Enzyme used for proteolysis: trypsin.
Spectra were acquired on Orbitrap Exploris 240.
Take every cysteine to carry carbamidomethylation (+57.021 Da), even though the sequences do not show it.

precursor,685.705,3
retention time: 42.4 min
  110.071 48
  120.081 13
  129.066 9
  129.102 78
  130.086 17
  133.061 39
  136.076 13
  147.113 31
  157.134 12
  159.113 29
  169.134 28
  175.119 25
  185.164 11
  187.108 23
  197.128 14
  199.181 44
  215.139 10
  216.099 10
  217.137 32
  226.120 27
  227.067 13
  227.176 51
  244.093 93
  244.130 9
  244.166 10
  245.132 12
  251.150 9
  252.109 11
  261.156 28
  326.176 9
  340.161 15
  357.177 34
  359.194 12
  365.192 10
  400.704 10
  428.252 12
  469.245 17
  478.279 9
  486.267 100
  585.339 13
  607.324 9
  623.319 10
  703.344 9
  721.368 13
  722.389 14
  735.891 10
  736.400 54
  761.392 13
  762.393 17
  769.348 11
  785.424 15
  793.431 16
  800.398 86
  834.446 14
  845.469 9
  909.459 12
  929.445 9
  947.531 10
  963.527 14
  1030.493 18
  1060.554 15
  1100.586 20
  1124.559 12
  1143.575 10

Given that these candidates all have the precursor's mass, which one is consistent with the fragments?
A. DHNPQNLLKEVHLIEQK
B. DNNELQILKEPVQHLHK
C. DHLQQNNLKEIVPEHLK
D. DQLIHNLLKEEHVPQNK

It's D: DQLIHNLLKEEHVPQNK. Match counts for b and y ions: 2 for A, 2 for B, 2 for C and 14 for D.

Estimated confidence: firm, 99%
What each peak is: 110.07 [imm(H)], 129.10 [y1-H2O], 130.09 [y1-NH3], 147.11 [y1], 216.10 [a2], 227.07 [b2-NH3], 244.09 [b2], 244.13 [y2-NH3], 261.16 [y2], 340.16 [int(PQN)], 357.18 [b3], 365.19 [int(IHN)], 469.25 [y4-NH3], 478.28 [int(LIHN)], 486.27 [y4], 585.34 [y5], 607.32 [b5], 703.34 [b6-H2O], 721.37 [b6], 722.39 [y6], 735.89 [b12++], 785.42 [b13++], 793.43 [y13++], 834.45 [b7], 947.53 [b8]